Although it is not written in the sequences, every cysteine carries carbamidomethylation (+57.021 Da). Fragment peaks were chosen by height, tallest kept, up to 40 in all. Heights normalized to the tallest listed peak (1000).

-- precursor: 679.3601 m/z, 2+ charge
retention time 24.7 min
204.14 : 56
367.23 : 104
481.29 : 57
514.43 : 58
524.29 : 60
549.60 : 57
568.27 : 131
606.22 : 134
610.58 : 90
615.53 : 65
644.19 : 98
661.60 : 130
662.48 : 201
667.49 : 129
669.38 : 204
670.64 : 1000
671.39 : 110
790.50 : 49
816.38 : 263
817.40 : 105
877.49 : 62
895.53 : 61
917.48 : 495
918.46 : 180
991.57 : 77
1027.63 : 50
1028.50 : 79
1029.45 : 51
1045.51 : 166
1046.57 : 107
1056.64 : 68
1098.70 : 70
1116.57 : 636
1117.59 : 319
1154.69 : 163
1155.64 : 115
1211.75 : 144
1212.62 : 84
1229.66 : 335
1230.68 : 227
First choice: KLAQTFTSNYGK 99%
Chemical formula: C61H96N16O19; Calculated mass: 1356.7038 Da; Share of listed intensity explained: 83%; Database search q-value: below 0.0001; Source protein: Amino acid ABC transporter, amino acid-binding protein (NWMN_2313, A0A0H3KAB2); Species: Staphylococcus aureus; Observed mass: 1356.706 Da
Interpreted peaks: y2 at 204.14; y3 at 367.23; y4 at 481.29; y5 at 568.27; y6 at 669.38; y7 at 816.38; y8 at 917.48; y9 at 1045.51; y10 at 1116.57; y11 at 1229.66; y11(2+) at 615.53; b7 at 790.50; b8 at 877.49; b9 at 991.57; b10 at 1154.69; b11 at 1211.75; y9-H2O at 1027.63; y9-NH3 at 1028.50; y10-H2O at 1098.70; b5-H2O at 524.29; b6-H2O at 671.39; prec-H2O(2+) at 670.64; y7+i at 817.40; y8+i at 918.46; y9-NH3+i at 1029.45; y9+i at 1046.57; y10+i at 1117.59; b10+i at 1155.64; y11+i at 1230.68

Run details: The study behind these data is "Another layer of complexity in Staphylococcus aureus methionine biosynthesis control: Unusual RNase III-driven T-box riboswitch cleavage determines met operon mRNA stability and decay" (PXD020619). Sampled organism(s): Staphylococcus aureus subsp. aureus str. Newman. Sample conditions: strain: Newman; material: cells; medium: chemically defined medium without methionine; treatment: methionine addition after methionine deprivation; dose: 10 mM methionine; time: 240 min after methionine addition; method: Orbitrap Elite, label-free. For digestion, trypsin was used. Fragmentation mode: CID. Fragments were measured at unit resolution, so match them within 0.5 m/z.